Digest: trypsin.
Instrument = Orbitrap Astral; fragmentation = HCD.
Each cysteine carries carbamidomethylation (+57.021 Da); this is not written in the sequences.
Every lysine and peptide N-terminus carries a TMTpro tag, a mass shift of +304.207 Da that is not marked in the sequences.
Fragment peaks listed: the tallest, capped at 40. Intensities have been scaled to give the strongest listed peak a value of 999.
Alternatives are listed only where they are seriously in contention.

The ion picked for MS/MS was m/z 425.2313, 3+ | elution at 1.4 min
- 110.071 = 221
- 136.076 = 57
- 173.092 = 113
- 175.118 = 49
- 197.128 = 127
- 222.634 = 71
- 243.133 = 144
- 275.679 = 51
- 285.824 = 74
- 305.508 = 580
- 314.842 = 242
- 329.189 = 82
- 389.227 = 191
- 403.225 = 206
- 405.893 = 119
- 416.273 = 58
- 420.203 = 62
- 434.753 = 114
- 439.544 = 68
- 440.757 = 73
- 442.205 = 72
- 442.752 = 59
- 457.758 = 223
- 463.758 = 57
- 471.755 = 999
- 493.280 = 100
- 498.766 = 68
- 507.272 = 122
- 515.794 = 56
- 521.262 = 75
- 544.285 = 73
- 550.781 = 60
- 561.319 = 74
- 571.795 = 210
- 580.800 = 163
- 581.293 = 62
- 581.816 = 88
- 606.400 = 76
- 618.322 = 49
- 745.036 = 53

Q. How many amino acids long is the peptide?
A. It has 8 residues.

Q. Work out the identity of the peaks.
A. 110.071 (Imm-H), 243.133 (y2-H2O), 403.225 (b4++), 471.755 (b5++), 498.766 (b6-NH3++), 507.272 (b6++), 571.795 (b7++)

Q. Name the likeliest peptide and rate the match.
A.
  REQSHAEI (very likely)

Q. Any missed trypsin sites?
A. 1 left uncut: after R1.

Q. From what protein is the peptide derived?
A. A-kinase anchor protein 12 (AKAP12, Q02952), residues 245 to 252.